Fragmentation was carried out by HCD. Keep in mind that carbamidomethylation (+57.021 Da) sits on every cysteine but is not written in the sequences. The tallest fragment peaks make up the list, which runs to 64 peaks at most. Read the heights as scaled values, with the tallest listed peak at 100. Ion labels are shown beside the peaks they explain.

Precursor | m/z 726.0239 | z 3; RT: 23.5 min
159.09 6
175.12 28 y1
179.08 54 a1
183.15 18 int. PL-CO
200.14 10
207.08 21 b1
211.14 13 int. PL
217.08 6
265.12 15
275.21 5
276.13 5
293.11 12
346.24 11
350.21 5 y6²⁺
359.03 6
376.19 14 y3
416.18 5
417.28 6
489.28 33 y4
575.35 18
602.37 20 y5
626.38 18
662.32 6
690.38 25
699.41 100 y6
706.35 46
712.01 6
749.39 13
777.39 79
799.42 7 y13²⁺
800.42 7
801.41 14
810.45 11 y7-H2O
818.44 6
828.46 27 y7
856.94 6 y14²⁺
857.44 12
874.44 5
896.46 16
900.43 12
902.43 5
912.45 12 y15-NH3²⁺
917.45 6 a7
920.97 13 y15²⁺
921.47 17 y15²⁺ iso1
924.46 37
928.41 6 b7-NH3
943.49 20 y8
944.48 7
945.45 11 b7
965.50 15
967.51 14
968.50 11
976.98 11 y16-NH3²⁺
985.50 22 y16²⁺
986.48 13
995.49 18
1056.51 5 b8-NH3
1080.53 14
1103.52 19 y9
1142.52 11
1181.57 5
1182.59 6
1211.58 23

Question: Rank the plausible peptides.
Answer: [Carbamyl]-YEQDRPLKCDEPILSNR (0.99)